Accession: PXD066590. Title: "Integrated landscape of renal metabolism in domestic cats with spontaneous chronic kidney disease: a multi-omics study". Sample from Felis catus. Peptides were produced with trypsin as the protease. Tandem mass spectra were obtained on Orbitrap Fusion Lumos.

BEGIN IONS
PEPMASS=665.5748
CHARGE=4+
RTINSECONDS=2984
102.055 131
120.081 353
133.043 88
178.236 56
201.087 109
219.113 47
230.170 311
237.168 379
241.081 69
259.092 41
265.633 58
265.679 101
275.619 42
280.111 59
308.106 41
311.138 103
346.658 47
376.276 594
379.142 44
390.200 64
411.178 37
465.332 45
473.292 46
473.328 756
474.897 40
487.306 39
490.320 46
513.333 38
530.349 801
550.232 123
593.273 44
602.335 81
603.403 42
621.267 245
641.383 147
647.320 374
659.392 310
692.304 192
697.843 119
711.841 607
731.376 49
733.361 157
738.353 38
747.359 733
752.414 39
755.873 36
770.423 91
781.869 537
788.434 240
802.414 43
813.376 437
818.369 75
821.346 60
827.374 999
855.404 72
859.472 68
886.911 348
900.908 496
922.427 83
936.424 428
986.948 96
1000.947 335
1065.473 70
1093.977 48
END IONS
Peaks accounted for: 376.276 is y1 +K(tmt), 473.328 is y2 +P, 237.168 is y2^2+, 530.349 is y3 +G, 265.679 is y3^2+, 659.392 is y4 +E, 788.434 is y5 +E, 859.472 is y6 +A, 390.200 is b1 +(tmt)-C(cam), 550.232 is b2 +C(cam), 621.267 is b3 +A, 692.304 is b4 +A, 821.346 is b5 +E, 647.320 is b7^2+ +DK(tmt), 711.841 is b8^2+ +E, 747.359 is b9^2+ +A, 827.374 is b10^2+ +C(cam), 900.908 is b11^2+ +F, 936.424 is b12^2+ +A, 1000.947 is b13^2+ +E, 1065.473 is b14^2+ +E, 1093.977 is b15^2+ +G, 641.383 is y4-H2O, 770.423 is y5-H2O, 738.353 is b9-H2O^2+, 818.369 is b10-H2O^2+, 593.273 is a3, 201.087 is int AE, 219.113 is int FA, 241.081 is int EE-H2O, 259.092 is int EE, 280.111 is int C(cam)F-CO, 308.106 is int C(cam)F, 379.142 is int AC(cam)F, 473.292 is int DK(tmt), 487.306 is int K(tmt)E, 602.335 is int EDK(tmt), 731.376 is int EDK(tmt)E, 102.055 is imm(E), 120.081 is imm(F), 133.043 is imm(C(cam)), 230.170 is cleaved tag
Peptide candidates:
1. (tmt)-C(cam)C(cam)AAEDK(tmt)EAC(cam)FAEEGPK(tmt) | 0.99
Modified residues: a TMT 6/10/11-plex tag on the N-terminus, carbamidomethylation on C1, carbamidomethylation on C2, a TMT 6/10/11-plex tag on K7, carbamidomethylation on C10 and a TMT 6/10/11-plex tag on K17
Mass error: +0.2 ppm
Explained intensity: 80%
Bonds covered: 15 of 16
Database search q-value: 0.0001
Protein: Albumin (ALB, P49064)
Residues: 582-598
Organism: Felis catus
Residues the ladder does not order: D6-K7